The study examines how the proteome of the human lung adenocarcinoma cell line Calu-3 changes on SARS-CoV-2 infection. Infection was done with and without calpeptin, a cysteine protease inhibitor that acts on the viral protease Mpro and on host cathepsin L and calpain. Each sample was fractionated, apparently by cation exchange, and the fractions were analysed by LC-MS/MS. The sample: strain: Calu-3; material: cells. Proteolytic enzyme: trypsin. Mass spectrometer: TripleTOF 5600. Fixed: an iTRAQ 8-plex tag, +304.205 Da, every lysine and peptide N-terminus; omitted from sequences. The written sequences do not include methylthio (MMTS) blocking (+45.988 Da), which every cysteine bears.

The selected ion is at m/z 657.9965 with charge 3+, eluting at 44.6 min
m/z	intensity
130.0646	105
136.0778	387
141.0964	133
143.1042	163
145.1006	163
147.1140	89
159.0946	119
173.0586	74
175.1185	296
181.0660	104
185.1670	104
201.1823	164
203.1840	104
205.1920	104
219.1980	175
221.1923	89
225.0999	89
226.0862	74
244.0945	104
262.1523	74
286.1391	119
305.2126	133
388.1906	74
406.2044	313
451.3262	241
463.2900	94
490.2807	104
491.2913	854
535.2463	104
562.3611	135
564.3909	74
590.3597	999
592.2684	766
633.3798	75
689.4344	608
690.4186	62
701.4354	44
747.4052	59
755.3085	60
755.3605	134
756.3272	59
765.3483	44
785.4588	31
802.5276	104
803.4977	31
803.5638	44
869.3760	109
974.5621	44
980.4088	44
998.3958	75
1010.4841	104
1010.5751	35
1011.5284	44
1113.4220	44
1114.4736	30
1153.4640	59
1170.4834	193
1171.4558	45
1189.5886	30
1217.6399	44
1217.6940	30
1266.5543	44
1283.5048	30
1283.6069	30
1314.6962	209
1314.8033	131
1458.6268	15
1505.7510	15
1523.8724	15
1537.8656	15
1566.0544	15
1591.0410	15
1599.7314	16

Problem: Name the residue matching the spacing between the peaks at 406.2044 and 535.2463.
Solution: The spacing comes out at 129.0419. That corresponds to glutamate (E), residue mass 129.0426.

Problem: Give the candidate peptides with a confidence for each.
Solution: {"WVVIGDENYGEGSSR": "firm"}

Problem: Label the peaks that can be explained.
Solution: 175.1185 (y1), 262.1523 (y2), 406.2044 (y4), 535.2463 (y5), 592.2684 (y6), 869.3760 (y8), 491.2913 (b1), 590.3597 (b2), 689.4344 (b3), 974.5621 (b6), 1217.6399 (b8), 388.1906 (y4-H2O), 980.4088 (y9-H2O), 562.3611 (a2), 244.0945 (int EN), 286.1391 (int IGD), 136.0778 (Imm-Y), 159.0946 (Imm-W), 305.2126 (intact tag)

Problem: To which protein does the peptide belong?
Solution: Aconitate hydratase, mitochondrial (ACO2, Q99798), residues 657 to 671.